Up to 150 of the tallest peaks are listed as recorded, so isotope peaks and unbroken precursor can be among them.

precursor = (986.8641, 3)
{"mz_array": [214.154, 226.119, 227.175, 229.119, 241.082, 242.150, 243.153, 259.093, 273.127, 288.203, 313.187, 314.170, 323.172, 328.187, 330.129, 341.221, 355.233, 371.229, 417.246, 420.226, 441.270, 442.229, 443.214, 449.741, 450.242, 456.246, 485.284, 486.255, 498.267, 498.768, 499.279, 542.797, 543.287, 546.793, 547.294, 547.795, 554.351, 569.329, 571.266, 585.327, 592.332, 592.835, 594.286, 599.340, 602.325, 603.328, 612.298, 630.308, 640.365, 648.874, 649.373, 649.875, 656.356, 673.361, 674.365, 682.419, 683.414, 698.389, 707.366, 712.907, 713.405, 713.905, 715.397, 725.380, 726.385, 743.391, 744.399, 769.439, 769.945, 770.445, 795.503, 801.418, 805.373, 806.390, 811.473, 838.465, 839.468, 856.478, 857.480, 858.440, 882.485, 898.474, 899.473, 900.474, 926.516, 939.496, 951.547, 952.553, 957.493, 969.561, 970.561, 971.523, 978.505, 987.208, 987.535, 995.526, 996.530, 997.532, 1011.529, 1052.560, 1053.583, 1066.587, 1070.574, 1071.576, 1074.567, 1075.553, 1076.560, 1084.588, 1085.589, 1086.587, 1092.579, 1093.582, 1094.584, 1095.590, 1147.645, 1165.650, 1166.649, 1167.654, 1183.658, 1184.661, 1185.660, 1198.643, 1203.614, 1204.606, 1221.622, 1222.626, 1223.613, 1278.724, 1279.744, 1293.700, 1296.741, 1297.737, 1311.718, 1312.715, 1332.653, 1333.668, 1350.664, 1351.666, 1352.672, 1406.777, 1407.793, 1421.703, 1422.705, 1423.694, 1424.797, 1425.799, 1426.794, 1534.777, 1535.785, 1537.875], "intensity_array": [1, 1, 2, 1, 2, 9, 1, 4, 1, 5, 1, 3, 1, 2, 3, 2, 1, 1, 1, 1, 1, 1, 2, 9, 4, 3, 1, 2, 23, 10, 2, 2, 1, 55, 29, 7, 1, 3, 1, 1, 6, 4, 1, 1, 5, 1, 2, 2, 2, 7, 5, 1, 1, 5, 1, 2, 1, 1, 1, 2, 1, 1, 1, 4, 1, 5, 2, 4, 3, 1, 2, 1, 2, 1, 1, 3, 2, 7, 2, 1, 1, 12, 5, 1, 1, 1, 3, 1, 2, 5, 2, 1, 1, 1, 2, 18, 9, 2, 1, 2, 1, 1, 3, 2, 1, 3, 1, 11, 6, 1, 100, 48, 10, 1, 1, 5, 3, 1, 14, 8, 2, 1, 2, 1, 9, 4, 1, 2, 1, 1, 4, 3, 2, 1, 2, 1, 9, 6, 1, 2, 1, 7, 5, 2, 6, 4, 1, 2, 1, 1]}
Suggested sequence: LLGSDGSLLLDVLQLAEEPPPQAGQELR
Confidence: high
Not ruled out: none close
Molecular formula: C130H216N34O44; Mass error: -0.2 ppm; Matched intensity: 86%; Bonds covered: 22 of 27; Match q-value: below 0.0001; Source protein: Nicotinate phosphoribosyltransferase (NAPRT, A5PK51); Location: 426-453; Taxon: Bos taurus; Measured neutral mass: 2957.570 Da
Peak annotations: y2 at 288.20, y3 at 417.25, y5 at 602.33, y6 at 673.36, y7 at 801.42, y8 at 898.47, y8^2 at 449.74, y9 at 995.53, y9^2 at 498.27, y10 at 1092.58, y10^2 at 546.79, y11 at 1221.62, y12 at 1350.66, y13 at 1421.70, y14 at 1534.78, b2 at 227.18, b4 at 371.23, b5 at 486.26, b7 at 630.31, b8 at 743.39, b9 at 856.48, b10 at 969.56, b11 at 1084.59, b12 at 1183.66, b13 at 1296.74, b14 at 1424.80, b15 at 1537.88, y9-NH3 at 978.51, y10-H2O at 1074.57, y10-NH3 at 1075.55, y11-H2O at 1203.61, y12-H2O at 1332.65, b7-H2O at 612.30, b8-H2O at 725.38, b9-H2O at 838.47, b10-H2O at 951.55, b11-H2O at 1066.59, b12-H2O at 1165.65, b13-H2O at 1278.72, b14-H2O at 1406.78, a8 at 715.40, internal-LQ-CO at 214.15, internal-PQ at 226.12, internal-LD at 229.12, internal-EE-H2O at 241.08, internal-LQ at 242.15, internal-EE at 259.09, internal-QLA at 313.19, internal-LAE at 314.17, internal-PPQ at 323.17, internal-LDV at 328.19, internal-AEE at 330.13, internal-VLQ at 341.22, internal-LQL at 355.23, internal-PPPQ at 420.23, internal-LLDV at 441.27, internal-QLAE at 442.23, internal-LAEE at 443.21, internal-DVLQ at 456.25, internal-LQ 13C at 243.15, y8^2 13C at 450.24, y9^2 13C at 498.77, y10^2 13C at 547.29, y10^2 13C2 at 547.80, y5 13C at 603.33, y6 13C at 674.37, b8-H2O 13C at 726.39, b8 13C at 744.40, b9-H2O 13C at 839.47, b9 13C at 857.48, y8 13C at 899.47, y8 13C2 at 900.47, b10-H2O 13C at 952.55, b10 13C at 970.56, y9 13C at 996.53, y9 13C2 at 997.53, y10-NH3 13C at 1076.56, b11 13C at 1085.59, b11 13C2 at 1086.59, y10 13C at 1093.58, y10 13C2 at 1094.58, y10 13C3 at 1095.59, b12-H2O 13C at 1166.65, b12-H2O 13C2 at 1167.65, b12 13C at 1184.66, b12 13C2 at 1185.66, y11 13C at 1222.63, b13 13C at 1297.74, y12-H2O 13C at 1333.67, y12 13C at 1351.67, y12 13C2 at 1352.67, b14-H2O 13C at 1407.79, y13 13C at 1422.71, b14 13C at 1425.80, b14 13C2 at 1426.79, y14 13C at 1535.79

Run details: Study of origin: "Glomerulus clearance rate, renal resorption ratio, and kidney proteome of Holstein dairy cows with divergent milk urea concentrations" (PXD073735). This sample is of Bos taurus origin. The sample: strain: German Holstein; material: kidney cortex and medulla; medium: total mixed ration, 15% crude protein. Digest: trypsin. The spectra were recorded on Q Exactive HF.